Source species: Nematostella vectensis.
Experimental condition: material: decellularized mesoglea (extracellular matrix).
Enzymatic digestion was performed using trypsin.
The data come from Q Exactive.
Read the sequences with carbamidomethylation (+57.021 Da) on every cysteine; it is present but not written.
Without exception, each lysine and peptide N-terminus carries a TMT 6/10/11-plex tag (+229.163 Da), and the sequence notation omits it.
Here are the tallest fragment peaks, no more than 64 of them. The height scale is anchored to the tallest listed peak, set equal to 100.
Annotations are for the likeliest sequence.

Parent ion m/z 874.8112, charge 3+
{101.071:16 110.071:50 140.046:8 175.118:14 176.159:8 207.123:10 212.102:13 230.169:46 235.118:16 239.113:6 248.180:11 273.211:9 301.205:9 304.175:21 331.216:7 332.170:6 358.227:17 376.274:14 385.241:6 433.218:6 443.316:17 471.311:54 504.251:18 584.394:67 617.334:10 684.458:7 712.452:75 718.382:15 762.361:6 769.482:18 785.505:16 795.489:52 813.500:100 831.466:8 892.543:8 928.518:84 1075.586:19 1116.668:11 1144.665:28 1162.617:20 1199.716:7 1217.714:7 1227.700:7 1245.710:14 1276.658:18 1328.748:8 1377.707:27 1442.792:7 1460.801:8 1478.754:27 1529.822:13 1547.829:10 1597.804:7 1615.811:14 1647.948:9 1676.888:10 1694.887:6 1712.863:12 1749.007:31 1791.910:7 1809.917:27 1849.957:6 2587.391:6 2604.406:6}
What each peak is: 175.12: y1 +R, 504.25: y5, 617.33: y6 +I, 718.38: y7 +T, 831.47: y8 +L, 928.52: y9 +P, 1075.59: y10 +F, 1162.62: y11 +S, 1276.66: y12 +N, 1377.71: y13 +T, 1478.75: y14 +T, 1615.81: y15 +H, 1712.86: y16 +P, 1809.92: y17 +P, 301.21: b1 +A, 358.23: b2 +G, 471.31: b3 +I, 584.39: b4 +I, 712.45: b5 +Q, 813.50: b6 +T, 1144.67: b9 +PPH, 1245.71: b10 +T, 1460.80: b12 +TN, 1547.83: b13 +S, 1694.89: b14 +F, 1597.80: y15-H2O, 1791.91: y17-H2O, 795.49: b6-H2O, 892.54: b7-H2O, 1227.70: b10-H2O, 1328.75: b11-H2O, 1442.79: b12-H2O, 1529.82: b13-H2O, 1676.89: b14-H2O, 273.21: a1, 443.32: a3, 684.46: a5, 785.51: a6, 1116.67: a9, 1217.71: a10, 207.12: int. PH-CO, 235.12: int. PH, 239.11: int. HT, 332.17: int. PPH, 385.24: int. LTIG, 433.22: int. TPPH, 101.07: immonium Q, 110.07: immonium H, 230.17: intact tag
Proposed peptide: AGIIQTPPHTTNSFPLTIGSQGR (prob. 0.99)
Formula: C113[13C]4H189N32[15N]O35; Monoisotopic mass: 2621.4128 Da; Explained intensity: 86%; Backbone bonds with an ion: 19 of 22; Taxon: Nematostella vectensis; Order taken from the database: G19-G22